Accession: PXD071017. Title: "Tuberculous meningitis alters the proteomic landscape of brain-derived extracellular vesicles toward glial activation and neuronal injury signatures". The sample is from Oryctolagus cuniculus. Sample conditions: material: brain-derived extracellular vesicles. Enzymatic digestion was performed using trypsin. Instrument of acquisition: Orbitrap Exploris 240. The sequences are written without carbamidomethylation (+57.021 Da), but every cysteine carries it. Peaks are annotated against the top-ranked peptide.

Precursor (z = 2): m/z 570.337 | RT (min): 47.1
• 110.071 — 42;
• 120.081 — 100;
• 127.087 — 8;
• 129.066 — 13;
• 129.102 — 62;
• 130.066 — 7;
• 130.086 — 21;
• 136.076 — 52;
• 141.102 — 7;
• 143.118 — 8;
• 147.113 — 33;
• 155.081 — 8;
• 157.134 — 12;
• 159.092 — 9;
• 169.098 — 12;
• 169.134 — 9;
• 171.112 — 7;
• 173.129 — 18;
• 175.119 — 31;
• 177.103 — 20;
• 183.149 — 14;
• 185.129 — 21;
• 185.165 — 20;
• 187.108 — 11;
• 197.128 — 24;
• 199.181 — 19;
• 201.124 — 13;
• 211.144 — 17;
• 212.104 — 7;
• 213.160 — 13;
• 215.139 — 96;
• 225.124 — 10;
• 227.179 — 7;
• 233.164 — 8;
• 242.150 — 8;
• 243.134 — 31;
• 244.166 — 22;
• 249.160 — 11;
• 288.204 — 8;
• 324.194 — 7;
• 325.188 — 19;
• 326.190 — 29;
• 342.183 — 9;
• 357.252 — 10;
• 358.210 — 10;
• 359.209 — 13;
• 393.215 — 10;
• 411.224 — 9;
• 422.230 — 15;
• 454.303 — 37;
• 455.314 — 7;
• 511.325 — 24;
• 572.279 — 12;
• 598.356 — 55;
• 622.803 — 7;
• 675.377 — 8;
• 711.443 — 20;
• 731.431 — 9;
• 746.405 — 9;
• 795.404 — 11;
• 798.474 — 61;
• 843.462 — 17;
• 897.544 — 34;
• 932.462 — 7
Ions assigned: 129.10 y1-H2O | 130.09 y1-NH3 | 147.11 y1 | 215.14 a2 | 225.12 b2-H2O | 243.13 b2 | 324.19 b3-H2O | 357.25 y3 | 411.22 b4-H2O | 454.30 y4 | 511.33 y5 | 598.36 y6 | 711.44 y7 | 798.47 y8 | 897.54 y9
Plausible peptides:
1. EIVSISGPPLK [99%]
Modified residues: none | Chemical formula: C52H90N12O16 | Monoisotopic mass: 1138.6598 Da | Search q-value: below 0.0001 | From protein: Cytosol aminopeptidase (LAP3, G1SFP0) | Location: 69-79 | Protein's organism: Oryctolagus cuniculus | Observed mass: 1138.659 Da